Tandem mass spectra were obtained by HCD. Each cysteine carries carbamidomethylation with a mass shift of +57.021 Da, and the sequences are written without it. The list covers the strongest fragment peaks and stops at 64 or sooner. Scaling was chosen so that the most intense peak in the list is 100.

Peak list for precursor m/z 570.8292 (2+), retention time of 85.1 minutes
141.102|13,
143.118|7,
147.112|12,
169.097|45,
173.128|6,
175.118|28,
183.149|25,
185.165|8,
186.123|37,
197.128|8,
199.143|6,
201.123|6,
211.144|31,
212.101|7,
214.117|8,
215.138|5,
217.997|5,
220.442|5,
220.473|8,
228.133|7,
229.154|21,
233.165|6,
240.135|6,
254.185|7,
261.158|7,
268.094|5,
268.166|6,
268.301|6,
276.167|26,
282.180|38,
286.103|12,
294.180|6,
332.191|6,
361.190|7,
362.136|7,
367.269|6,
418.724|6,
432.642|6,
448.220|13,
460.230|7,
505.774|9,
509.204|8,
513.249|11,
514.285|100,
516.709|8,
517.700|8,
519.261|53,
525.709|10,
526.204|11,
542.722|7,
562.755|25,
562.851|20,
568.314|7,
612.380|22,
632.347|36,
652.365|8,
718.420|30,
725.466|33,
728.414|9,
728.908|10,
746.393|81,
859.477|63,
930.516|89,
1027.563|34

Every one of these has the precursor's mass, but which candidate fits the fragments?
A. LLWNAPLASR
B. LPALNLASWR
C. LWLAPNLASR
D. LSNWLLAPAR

B, which is LPALNLASWR.

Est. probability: 0.99
Peaks accounted for:
  514.285 y9++
  930.516 y8+
  746.393 y6+
  859.477 y7+
  519.261 y4+
  169.097 int(PA)
  282.180 b3+
  632.347 y5+
  1027.563 y9+
  211.144 b2+
  175.118 y1+
  183.149 a2+
  141.102 int(PA-CO)
  505.774 y9-NH3++
  228.133 int(LN)
  254.185 a3+